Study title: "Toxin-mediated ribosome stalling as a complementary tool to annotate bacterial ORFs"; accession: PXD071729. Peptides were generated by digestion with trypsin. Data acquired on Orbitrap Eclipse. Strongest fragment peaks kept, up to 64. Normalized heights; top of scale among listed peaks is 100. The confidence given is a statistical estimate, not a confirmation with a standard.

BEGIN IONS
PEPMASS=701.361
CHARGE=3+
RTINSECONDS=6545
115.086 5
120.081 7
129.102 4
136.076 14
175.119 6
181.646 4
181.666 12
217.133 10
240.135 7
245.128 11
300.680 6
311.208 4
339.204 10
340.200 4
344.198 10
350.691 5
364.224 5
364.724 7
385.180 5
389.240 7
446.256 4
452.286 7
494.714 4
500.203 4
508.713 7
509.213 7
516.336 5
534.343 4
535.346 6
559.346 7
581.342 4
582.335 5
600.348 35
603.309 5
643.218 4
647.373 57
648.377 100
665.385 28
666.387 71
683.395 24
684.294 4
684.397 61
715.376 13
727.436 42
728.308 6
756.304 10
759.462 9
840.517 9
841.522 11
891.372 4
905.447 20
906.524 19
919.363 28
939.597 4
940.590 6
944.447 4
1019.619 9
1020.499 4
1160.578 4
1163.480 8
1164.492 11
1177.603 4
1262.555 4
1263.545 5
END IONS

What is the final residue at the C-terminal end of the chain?
Lysine [K].

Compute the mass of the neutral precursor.
Subtract 1.00728 from the m/z and multiply the result by 3: 2101.061 Da.

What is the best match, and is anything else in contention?
SMGHDDLYPFVLPAAVLEK (very strong)

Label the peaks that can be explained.
727.44 y7; 919.36 b8; 665.39 y12-NH3^2; 136.08 immonium Y; 1164.49 b10+i; 339.20 internal PAAV; 344.20 internal PFV; 756.30 b7; 840.52 y8; 1163.48 b10; 509.21 b9^2+i; 389.24 y3; 559.35 y5; 508.71 b9^2; 240.14 internal PAA; 120.08 immonium F; 452.29 internal PAAVL; 728.31 a7; 364.22 y7^2; 939.60 y9; 1262.56 b11; 129.10 y1-H2O; 643.22 b6; 891.37 a8